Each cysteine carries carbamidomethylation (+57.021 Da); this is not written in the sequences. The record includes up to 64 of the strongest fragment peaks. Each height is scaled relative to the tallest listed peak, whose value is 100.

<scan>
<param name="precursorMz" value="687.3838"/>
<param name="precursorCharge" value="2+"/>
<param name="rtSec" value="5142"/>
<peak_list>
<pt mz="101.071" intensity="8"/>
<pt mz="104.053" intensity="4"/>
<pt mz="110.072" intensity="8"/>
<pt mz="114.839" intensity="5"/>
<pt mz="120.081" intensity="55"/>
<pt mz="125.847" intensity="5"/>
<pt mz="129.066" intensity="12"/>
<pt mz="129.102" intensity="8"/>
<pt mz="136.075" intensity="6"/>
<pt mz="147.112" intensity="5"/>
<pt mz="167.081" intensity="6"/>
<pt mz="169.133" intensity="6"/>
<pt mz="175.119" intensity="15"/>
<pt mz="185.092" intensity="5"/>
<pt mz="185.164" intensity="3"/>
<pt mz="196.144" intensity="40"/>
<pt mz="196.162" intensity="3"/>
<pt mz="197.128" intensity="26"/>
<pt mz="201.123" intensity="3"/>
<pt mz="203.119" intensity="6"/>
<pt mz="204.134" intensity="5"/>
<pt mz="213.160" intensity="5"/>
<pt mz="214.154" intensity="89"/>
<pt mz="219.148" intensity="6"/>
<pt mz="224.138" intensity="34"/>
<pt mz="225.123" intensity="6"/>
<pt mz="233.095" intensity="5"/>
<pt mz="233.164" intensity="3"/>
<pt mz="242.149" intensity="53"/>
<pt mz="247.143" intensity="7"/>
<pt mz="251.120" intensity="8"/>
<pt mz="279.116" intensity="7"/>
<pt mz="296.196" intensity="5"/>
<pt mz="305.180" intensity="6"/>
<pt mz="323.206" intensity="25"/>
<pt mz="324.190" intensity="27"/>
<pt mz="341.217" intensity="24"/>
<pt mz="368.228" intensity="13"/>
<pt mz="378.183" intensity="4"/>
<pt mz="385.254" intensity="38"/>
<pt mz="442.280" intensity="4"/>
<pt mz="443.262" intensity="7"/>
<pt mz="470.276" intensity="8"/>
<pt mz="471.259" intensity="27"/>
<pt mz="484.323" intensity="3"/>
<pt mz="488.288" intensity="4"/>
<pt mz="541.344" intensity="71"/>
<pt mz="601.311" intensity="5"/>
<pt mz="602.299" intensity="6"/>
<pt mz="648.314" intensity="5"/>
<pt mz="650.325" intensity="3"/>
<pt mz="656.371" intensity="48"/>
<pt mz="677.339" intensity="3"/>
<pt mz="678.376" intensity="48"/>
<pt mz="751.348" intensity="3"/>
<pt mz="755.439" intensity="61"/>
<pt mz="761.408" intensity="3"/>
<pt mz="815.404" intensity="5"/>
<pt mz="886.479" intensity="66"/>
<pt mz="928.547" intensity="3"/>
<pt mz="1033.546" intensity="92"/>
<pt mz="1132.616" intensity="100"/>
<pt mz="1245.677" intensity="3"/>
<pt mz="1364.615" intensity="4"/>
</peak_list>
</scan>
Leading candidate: QIVFMVDGVPIR
Match probability: 0.99
Other candidates: -
Mods: none
Precursor error: -0.5 ppm
Bonds covered: 9 of 11
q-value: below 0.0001
Protein: Xyloglucan endotransglucosylase/hydrolase (AXG93_2964s1030, A0A176VM37)
Protein positions: 178-189
Observed mass: 1372.753 Da
Residues whose order the peaks leave open: Q1-I2, P10-I11
Identified fragments: y10 (1132.616), y9 (1033.546), a2 (214.154), y5 (541.344), y8 (886.479), y7 (755.439), imm. F (120.081), b2 (242.149), p-18^2 (678.376), y6 (656.371), y3 (385.254), b2-18 (224.138), b4-17 (471.259), b3-17 (324.190), internal VP (197.128), b3-18 (323.206), b3 (341.217), y1 (175.119), y3-17 (368.228), b4-18 (470.276), internal FM-28 (251.120), a1 (101.071), internal VF (247.143), internal FM (279.116), internal VP-28 (169.133), b2-17 (225.123), internal VF-28 (219.148), b5-17 (602.299), b5-18 (601.311), b7-18 (815.404), internal IV (213.160), internal VFM (378.183), imm. M (104.053), b4 (488.288), y4 (484.323), internal IV-28 (185.164)

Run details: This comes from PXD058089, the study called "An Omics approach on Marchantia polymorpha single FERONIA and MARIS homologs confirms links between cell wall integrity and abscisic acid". The sample is from Marchantia polymorpha. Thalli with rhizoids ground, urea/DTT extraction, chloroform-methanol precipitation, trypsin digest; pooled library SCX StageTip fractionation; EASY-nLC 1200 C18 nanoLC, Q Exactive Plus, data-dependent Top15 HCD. Recorded for this sample: run type: fraction series; material: thallus with rhizoids; pooled conditions: Tak-1, Tak-2, Mpfer-1, Mpmri-1; extract: strong cation exchange fractionation; fraction: SCX fraction 8. Protein digestion was performed with trypsin. Precursors were fragmented using HCD; instrument: Q Exactive Plus.